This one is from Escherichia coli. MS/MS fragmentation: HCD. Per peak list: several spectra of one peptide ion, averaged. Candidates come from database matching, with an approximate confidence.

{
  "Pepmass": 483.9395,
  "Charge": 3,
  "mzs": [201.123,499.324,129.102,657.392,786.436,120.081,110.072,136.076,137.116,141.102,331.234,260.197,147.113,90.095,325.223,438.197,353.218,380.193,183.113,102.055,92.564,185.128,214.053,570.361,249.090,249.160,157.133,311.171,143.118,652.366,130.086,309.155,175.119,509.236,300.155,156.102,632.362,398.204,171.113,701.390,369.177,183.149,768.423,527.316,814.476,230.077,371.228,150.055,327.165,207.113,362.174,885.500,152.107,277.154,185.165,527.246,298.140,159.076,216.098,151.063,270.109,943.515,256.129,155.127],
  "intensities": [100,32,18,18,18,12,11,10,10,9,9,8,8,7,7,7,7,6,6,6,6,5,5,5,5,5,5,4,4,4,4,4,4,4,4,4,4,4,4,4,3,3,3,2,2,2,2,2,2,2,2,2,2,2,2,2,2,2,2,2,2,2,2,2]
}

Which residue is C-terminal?
Lysine [K].

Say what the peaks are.
y1 +K = 147.113, y2 +L = 260.197, y3 +A = 331.234, y5 +PA = 499.324, y6 +A = 570.361, y7 +S = 657.392, y8 +E = 786.436, y9 +V = 885.500, y1-H2O = 129.102, y1-NH3 = 130.086, y8-H2O = 768.423, a1 = 102.055, int SAP = 256.129, int APAA = 311.171, int SAPA = 327.165, int PAAL = 353.218

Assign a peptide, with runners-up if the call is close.
* EAK(+8.01)DLVESAPAALK (confidence 99%)

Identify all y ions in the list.
y1, y2, y3, y5, y6, y7, y8 and y9.

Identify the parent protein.
Large ribosomal subunit protein bL12 (rplL, P0A7K2), residues 83 to 96.

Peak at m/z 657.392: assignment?
Peak at m/z 657.392, assigned y7: the last 7 residues (SAPAALK), charge 1+.